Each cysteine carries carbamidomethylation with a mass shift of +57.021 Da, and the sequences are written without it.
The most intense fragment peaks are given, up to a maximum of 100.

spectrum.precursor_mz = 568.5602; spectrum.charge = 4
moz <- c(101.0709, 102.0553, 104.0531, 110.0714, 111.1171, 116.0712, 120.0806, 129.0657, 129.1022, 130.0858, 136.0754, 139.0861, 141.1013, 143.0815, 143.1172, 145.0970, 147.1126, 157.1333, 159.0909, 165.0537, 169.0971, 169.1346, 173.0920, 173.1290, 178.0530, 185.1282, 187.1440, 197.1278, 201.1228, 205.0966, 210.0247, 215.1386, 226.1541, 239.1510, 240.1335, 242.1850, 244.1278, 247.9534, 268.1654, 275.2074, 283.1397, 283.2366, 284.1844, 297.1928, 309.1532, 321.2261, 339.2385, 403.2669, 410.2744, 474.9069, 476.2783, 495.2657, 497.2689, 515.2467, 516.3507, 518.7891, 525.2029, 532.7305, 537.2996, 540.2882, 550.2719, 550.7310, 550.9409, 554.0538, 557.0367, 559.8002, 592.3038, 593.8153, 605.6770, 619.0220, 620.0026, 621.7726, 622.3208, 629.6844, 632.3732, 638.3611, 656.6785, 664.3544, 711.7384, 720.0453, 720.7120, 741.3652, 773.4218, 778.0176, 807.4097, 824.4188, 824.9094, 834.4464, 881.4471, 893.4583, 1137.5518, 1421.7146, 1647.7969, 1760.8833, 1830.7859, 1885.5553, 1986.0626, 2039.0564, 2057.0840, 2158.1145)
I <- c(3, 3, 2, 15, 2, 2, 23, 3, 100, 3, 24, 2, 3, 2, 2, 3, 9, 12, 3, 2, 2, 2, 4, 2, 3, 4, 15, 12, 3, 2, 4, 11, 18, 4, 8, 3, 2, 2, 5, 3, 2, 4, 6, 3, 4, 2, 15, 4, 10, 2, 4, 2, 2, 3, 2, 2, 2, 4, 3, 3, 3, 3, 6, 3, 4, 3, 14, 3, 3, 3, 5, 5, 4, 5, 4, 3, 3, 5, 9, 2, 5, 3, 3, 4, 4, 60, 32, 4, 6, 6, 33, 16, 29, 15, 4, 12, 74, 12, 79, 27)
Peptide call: LTAPKIPEGEKVDFDDIQKK (prob. 99%)
PTMs: none; Elemental formula: C102H167N25O33; Monoisotopic mass: 2270.2158 Da; Precursor mass error: -1.8 ppm; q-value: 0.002; Species: Mus musculus; Order taken from the database: P4-K5, P7-E8, G9-E10, K11-V12, F14-D16
Ions assigned: 101.0709 = imm Q; 102.0553 = imm E; 120.0806 = imm F; 129.1022 = y1-H2O; 130.0858 = y1-NH3; 141.1013 = int(AP-CO); 145.0970 = int(TA-CO); 147.1126 = y1; 169.0971 = int(AP); 173.0920 = int(TA); 187.1440 = a2; 197.1278 = b2-H2O; 215.1386 = b2; 226.1541 = int(PK); 242.1850 = int(KI); 268.1654 = b3-H2O; 275.2074 = y2; 297.1928 = int(APK); 339.2385 = int(PKI); 403.2669 = y3; 410.2744 = int(APKI); 497.2689 = y17^4; 516.3507 = y4; 518.7891 = b10^2; 540.2882 = y19^4; 632.3732 = b12^2; 720.0453 = y19^3; 824.4188 = y14^2; 893.4583 = y7; 1421.7146 = y12; 1647.7969 = y14; 1760.8833 = y15; 1986.0626 = y17; 2039.0564 = y18-H2O; 2057.0840 = y18; 2158.1145 = y19

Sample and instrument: This sample is of Mus musculus origin. Protease digestion: not performed. Run on Q Exactive.